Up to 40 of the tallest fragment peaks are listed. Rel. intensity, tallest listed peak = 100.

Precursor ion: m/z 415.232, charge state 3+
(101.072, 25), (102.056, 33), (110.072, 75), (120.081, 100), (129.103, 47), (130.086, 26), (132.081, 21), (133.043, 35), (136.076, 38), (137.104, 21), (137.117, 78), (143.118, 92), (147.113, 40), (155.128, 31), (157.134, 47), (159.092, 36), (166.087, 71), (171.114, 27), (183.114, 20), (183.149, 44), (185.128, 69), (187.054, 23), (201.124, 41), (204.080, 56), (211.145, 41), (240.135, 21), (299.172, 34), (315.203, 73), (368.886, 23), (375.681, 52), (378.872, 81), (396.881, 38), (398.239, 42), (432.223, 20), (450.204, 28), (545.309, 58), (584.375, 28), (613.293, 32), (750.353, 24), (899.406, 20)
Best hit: AVPLIHQEGNR(+10) - 0.99
Modifications: a heavy SILAC label on R11
Chemical formula: C47[13C]6H88N14[15N]4O16
Share of listed intensity explained: 28%
Bonds covered: 6 of 10
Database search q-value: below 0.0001
Peak identities:
  101.072 imm. Q
  102.056 imm. E
  110.072 imm. H
  143.118 a2
  171.114 b2
  185.128 y1
  299.172 y2
  375.681 y6²⁺
  432.223 y7²⁺
  613.293 y5
  750.353 y6

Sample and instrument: The study looks for host proteins near annexin A3 (ANXA3) in hepatitis C virus-infected hepatoma cells, using BioID2 proximity labeling with SILAC quantification. ANXA3-BioID2 or BioID2-only cells, HCV-infected or uninfected, were biotin-labeled. The sample: organism: Homo sapiens; hepatitis C virus; strain: Huh7.5; material: cell lysate streptavidin pull-down; extract: biotinylated proteins, streptavidin enrichment, in-gel trypsin digest. The proteins had been digested by trypsin. How were the spectra acquired? On Q Exactive, using HCD.